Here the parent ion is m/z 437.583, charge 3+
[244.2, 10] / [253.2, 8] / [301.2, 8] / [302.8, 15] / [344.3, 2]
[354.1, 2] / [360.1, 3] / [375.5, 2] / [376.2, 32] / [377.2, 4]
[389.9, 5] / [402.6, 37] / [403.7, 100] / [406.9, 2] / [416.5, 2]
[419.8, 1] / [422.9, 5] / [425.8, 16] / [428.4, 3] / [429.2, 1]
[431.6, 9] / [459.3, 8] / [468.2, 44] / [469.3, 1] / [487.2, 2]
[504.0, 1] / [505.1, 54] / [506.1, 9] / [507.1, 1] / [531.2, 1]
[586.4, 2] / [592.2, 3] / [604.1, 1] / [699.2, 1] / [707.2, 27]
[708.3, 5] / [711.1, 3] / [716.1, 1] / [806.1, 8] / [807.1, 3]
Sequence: [+229.1629]-FEVNSEK[+229.1629] - favoured, 75% / [+229.1629]-FARSDEK[+229.1629] - outside chance, 25%
Different peptides fit this precursor.
Fragment ions under the best match:
253.2	y2++
360.1	b4++
376.2	y1+
403.7	b5++ or y5++
431.6	parent-H2O+++
459.3	b6-H2O++ or y6-NH3++
468.2	b6++ or y6++
487.2	y2-H2O+
505.1	y2+
592.2	y3+
806.1	b5+
807.1	b5+ M+1

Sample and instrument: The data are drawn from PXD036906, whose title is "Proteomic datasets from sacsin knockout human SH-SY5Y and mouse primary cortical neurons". Biological source: Mus musculus. The peptides result from digestion with trypsin. MS2 fragmentation method: CID. Expect fragment mass errors of up to 0.5 m/z.